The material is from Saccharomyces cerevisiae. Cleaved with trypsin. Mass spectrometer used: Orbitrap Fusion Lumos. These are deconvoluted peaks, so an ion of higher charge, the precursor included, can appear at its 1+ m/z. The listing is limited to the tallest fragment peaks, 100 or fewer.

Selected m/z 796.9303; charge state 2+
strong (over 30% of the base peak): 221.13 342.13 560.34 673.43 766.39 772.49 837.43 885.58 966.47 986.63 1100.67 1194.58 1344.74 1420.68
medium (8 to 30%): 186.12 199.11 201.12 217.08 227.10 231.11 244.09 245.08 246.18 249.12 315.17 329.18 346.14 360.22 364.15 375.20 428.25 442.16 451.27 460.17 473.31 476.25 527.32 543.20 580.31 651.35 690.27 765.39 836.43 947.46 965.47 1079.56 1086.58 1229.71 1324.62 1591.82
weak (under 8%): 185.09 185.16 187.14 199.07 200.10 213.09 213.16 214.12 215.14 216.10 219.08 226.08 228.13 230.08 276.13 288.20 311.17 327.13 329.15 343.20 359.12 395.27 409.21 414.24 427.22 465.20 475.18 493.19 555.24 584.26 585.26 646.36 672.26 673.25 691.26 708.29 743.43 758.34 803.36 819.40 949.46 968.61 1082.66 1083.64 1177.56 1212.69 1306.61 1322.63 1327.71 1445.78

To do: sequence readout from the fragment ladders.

The neutral mass calculated from the precursor m/z 796.9303 and charge 2+ is 1591.846 Da.

y series, C-terminal end first, starting from the mass of water plus a proton (19.018):
y2 246.18: +227.16 = a gap (could be K + V, in either order)
y3 360.22: +114.04 = N
y4 473.31: +113.09 = L/I
y5 560.34: +87.03 = S
y6 673.43: +113.09 = L/I
y7 772.49: +99.06 = V
y8 885.58: +113.09 = L/I
y9 986.63: +101.05 = T
y10 1100.67: +114.04 = N
y11 1229.71: +129.04 = E
y12 1344.74: +115.03 = D
y13 1445.78: +101.04 = T
Spacing between the final y ion and MH+: 147.07 = F

b series from the N-terminal end, starting value H+ (1.007):
b2 249.12: +248.11 = a gap (could be F + T, in either order)
b3 364.15: +115.03 = D
b4 493.19: +129.04 = E
b6 708.29: +215.10 = a gap (could be N + T, or Q + S, in either order)

Sequence with mass gaps: FTDENTLVLSLN{227.16}. Leu and Ile weigh the same, so both are written L.

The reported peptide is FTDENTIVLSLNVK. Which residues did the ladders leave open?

Gap 227.16 -> VK (227.163)
The whole peptide comes to 1591.846 Da, against 1591.846 measured.

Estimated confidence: 99%
Assigned peaks:
- 772.49: y7
- 673.43: y6
- 885.58: y8
- 560.34: y5
- 986.63: y9
- 1344.74: y12
- 1100.67: y10
- 221.13: a2
- 329.18: int NTI
- 360.22: y3
- 249.12: b2
- 201.12: int LS
- 473.31: y4
- 231.11: b2-H2O
- 364.15: b3
- 245.08: int DE
- 346.14: b3-H2O
- 246.18: y2
- 217.08: int TD
- 1229.71: y11
- 690.27: b6-H2O
- 460.17: int TDEN
- 428.25: int NTIV
- 244.09: int EN
- 315.17: int SLN
- 186.12: int NV-CO
- 1327.71: y12-NH3
- 1083.64: y10-NH3
- 185.16: int IV-CO
- 216.10: int NT
- 343.20: y3-NH3
- 493.19: b4
- 414.24: int SLNV
- 228.13: int LN
- 359.12: int DEN
- 1082.66: y10-H2O
- 465.20: a4
- 187.14: int TI-CO
- 708.29: b6
- 803.36: b7-H2O
- 1445.78: y13
- 213.16: int IV
- 691.26: b6-NH3
- 215.14: int TI
- 968.61: y9-H2O
- 214.12: int NV
- 475.18: b4-H2O
- 1212.69: y11-NH3
- 199.07: int TD-H2O
- 311.17: int NTI-H2O
- 226.08: int EN-H2O